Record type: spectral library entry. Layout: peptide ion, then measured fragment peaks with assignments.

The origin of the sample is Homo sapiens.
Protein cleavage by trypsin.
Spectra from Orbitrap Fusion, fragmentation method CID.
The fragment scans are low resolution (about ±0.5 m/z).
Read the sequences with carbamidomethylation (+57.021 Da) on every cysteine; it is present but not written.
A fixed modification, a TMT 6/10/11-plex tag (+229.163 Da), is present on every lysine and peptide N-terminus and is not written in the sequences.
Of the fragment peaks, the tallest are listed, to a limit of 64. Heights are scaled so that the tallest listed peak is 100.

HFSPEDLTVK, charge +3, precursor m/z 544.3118
376.32; 69 <y1>
377.44; 6 <y1 isotope>
414.32; 11 <b5++>
430.23; 5
431.30; 6
445.57; 5
462.58; 8
471.09; 8
471.96; 50 <b6++>
473.45; 24
475.39; 56 <y2>
476.47; 10 <y2 isotope>
478.03; 6
480.11; 9
482.34; 9
484.80; 6
486.83; 6
490.25; 5
492.09; 5
500.14; 7
507.02; 9 <y7-H2O++>
508.01; 6
508.64; 5
509.42; 7
511.23; 8
512.20; 7
514.22; 29 <b2>
516.00; 36 <y7++>
517.82; 20
519.23; 7
520.08; 5
522.27; 24
523.18; 41
524.69; 6
526.33; 21
527.37; 7
528.54; 87 <b7++>
530.18; 11
532.34; 34
533.69; 9
535.09; 20
535.87; 18
538.34; 50 <precursor-H2O+++>
555.96; 9
556.79; 6
561.54; 5
569.97; 100 <b8-H2O++>
571.36; 10
576.34; 40 <y3>
577.44; 7 <y3 isotope>
578.91; 66 <b8++>
587.65; 10
601.35; 13 <b3>
602.44; 5 <b3 isotope>
619.51; 97 <b9-H2O++>
628.34; 12 <b9++>
655.76; 7
671.31; 5
689.36; 6
690.34; 8
701.38; 5
738.05; 5
932.34; 6
942.36; 5
Conf.: 99%

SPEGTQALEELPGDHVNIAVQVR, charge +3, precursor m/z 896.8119
393.30; 18
451.08; 27
506.36; 15
507.51; 12
572.28; 16 <y5>
621.36; 99
622.43; 12
653.17; 62 <y12++>
685.39; 10 <y6>
710.29; 15
734.40; 20
735.51; 13
745.32; 36
746.42; 14
799.32; 19 <y7>
800.38; 12 <y7 isotope>
803.27; 9
821.41; 19
829.29; 13 <b6>
843.58; 14
859.31; 20
863.87; 10
865.23; 62
870.66; 100
872.55; 13
874.88; 9
875.61; 20
876.56; 23
879.06; 24
880.77; 11
882.25; 16 <b7-H2O>
883.61; 11
885.14; 18
887.59; 10
888.29; 14
900.30; 14 <b7>
916.71; 15
934.35; 12
972.26; 17
977.84; 13
1002.83; 10 <b17++>
1013.35; 14 <b8>
1035.35; 13 <y9>
1048.36; 39
1049.39; 15
1059.46; 48 <b18++>
1095.03; 11 <b19++>
1144.39; 10 <b20++>
1172.32; 79
1173.40; 48
1271.39; 15 <b10>
1272.37; 11 <b10 isotope>
1287.45; 22
1288.44; 9
1304.54; 43 <y12>
1305.55; 41 <y12 isotope>
1384.62; 25 <b11>
1385.64; 20 <b11 isotope>
1400.73; 19
1401.87; 12
1418.72; 10
1635.95; 12
1636.94; 11
1637.98; 11
Conf.: 99%

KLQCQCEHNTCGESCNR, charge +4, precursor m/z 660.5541
505.75; 22
515.19; 45 <b8+++>
536.27; 14 <y4>
538.06; 9
540.62; 14
543.41; 5
544.13; 8
547.28; 6
553.15; 48 <b9+++>
559.15; 10 <a1 or b5++>
566.11; 7
571.83; 22
580.74; 17
586.94; 32
599.26; 7
607.27; 9
609.04; 6
609.99; 10
614.77; 6
616.71; 6
617.51; 7 <y10++>
618.51; 9
619.68; 7
622.31; 9
624.96; 24
626.70; 5
628.23; 31
629.10; 32
630.04; 6
630.70; 11
631.39; 6
633.60; 21
634.72; 18
636.02; 6
637.14; 9
638.07; 17
638.89; 20 <b6++>
639.94; 24
640.68; 11
642.89; 73
644.30; 14
645.38; 16
646.22; 7
647.64; 10
649.20; 39
652.09; 100
669.92; 9
696.13; 11
696.83; 7
702.12; 13 <b13+++>
703.50; 42 <b7++>
722.25; 17 <y6>
723.23; 6 <y6 isotope>
757.88; 7
771.88; 32 <b8++>
821.89; 5
822.79; 11
828.07; 8
829.32; 25 <b9++>
882.01; 15 <y7>
883.04; 6 <y7 isotope>
983.08; 13 <y8>
984.16; 7 <y8 isotope>
1098.19; 6
Conf.: 99%